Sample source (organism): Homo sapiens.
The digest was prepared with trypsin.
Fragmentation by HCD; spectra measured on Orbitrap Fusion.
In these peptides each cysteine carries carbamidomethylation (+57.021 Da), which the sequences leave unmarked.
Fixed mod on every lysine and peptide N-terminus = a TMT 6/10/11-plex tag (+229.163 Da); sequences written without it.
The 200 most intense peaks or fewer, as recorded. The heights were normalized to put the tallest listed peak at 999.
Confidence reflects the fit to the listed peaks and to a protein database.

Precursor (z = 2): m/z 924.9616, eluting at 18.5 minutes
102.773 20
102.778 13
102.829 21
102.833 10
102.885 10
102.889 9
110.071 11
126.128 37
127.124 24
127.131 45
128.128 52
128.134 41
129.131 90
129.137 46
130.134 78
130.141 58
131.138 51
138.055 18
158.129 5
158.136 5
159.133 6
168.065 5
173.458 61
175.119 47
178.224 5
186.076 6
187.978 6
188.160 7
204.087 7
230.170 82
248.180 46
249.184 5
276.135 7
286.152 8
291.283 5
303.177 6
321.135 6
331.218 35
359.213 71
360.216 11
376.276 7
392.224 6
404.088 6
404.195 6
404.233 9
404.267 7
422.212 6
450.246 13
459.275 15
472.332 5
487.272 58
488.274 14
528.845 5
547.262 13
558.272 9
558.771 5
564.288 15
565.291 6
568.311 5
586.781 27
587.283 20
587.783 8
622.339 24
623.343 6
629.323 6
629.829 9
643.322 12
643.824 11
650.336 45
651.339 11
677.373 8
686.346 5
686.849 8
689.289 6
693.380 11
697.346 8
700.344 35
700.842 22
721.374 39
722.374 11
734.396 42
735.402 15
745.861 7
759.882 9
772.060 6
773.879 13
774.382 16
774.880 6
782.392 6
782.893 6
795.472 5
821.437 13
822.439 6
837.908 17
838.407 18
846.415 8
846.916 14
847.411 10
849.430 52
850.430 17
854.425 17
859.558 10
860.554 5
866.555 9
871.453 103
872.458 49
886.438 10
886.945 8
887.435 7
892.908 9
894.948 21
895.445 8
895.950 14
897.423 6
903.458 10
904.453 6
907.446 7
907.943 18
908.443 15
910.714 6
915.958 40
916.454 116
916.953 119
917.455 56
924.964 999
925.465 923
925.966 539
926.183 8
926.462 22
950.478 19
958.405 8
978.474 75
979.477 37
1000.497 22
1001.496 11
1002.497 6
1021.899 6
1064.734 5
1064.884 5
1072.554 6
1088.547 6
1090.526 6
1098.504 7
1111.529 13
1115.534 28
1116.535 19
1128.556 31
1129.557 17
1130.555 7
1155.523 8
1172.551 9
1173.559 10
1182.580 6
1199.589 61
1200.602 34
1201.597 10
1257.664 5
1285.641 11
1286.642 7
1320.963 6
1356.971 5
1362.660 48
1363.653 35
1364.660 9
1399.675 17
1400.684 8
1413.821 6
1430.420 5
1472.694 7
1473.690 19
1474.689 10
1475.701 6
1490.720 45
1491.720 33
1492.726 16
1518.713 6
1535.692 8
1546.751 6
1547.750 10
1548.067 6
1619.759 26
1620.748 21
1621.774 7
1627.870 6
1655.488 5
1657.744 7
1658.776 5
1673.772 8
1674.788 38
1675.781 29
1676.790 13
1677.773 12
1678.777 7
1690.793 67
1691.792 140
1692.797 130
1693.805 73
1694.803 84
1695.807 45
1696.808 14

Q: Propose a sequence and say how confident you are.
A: EQYAQEHGLNFQR
Probability correct: 99%

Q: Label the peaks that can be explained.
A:
- y1, 175.12
- y2, 303.18
- y3, 450.25
- y4, 564.29
- y5, 677.37
- y6, 734.40
- y7, 871.45
- y8, 1000.50
- y9, 1128.56
- y10, 1199.59
- y11, 1362.66
- y12, 1490.72
- y12 2+, 745.86
- b1, 359.21
- b2, 487.27
- b3, 650.34
- b4, 721.37
- b5, 849.43
- b6, 978.47
- b7, 1115.53
- b7 2+, 558.27
- b8, 1172.55
- b8 2+, 586.78
- b9, 1285.64
- b9 2+, 643.32
- b10, 1399.68
- b10 2+, 700.34
- b11, 1546.75
- b11 2+, 773.88
- b12 2+, 837.91
- y2-NH3, 286.15
- y4-NH3, 547.26
- y7-NH3, 854.43
- y9-NH3, 1111.53
- y12-H2O, 1472.69
- y12-NH3, 1473.69
- b7-NH3, 1098.50
- b8-NH3, 1155.52
- a1, 331.22
- a2, 459.28
- a3, 622.34
- a4, 693.38
- a5, 821.44
- a6, 950.48
- prec-H2O 2+, 915.96
- prec-NH3 2+, 916.45
- prec 2+, 924.96
- int FQ, 276.14
- int HGLN, 422.21
- imm(H), 110.07
- cleaved tag, 230.17
- tag reporter, 126.13
- tag reporter, 127.12
- tag reporter, 127.13
- tag reporter, 128.13
- tag reporter, 128.13
- tag reporter, 129.13
- tag reporter, 129.14
- tag reporter, 130.13
- tag reporter, 130.14
- tag reporter, 131.14
- b1 iso1, 360.22
- b2 iso1, 488.27
- b7 2+ iso1, 558.77
- y4 iso1, 565.29
- b8 2+ iso1, 587.28
- b8 2+ iso2, 587.78
- a3 iso1, 623.34
- b9 2+ iso1, 643.82
- b3 iso1, 651.34
- b10 2+ iso1, 700.84
- b4 iso1, 722.37
- y6 iso1, 735.40
- b11 2+ iso1, 774.38
- b11 2+ iso2, 774.88
- a5 iso1, 822.44
- b12 2+ iso1, 838.41
- b5 iso1, 850.43
- y7 iso1, 872.46
- prec-NH3 2+ iso1, 916.95
- prec-NH3 2+ iso2, 917.46
- prec 2+ iso1, 925.47
- prec 2+ iso2, 925.97
- prec 2+ iso3, 926.46
- b6 iso1, 979.48
- y8 iso1, 1001.50
- y8 iso2, 1002.50
- b7 iso1, 1116.54
- y9 iso1, 1129.56
- y9 iso2, 1130.56
- b8 iso1, 1173.56
- y10 iso1, 1200.60
- y10 iso2, 1201.60
- b9 iso1, 1286.64
- y11 iso1, 1363.65
- y11 iso2, 1364.66
- b10 iso1, 1400.68
- y12-NH3 iso1, 1474.69
- y12-NH3 iso2, 1475.70
- y12 iso1, 1491.72
- y12 iso2, 1492.73
- b11 iso1, 1547.75

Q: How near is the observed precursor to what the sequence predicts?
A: Expected m/z 924.9632; deviation -1.7 ppm.

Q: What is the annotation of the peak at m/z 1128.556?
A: m/z 1128.556 = y9; the last 9 residues (QEHGLNFQR), charge 1+.

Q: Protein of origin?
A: Phosphomevalonate kinase (PMVK, Q15126), residues 49 to 61.

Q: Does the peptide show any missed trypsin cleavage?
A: It has none.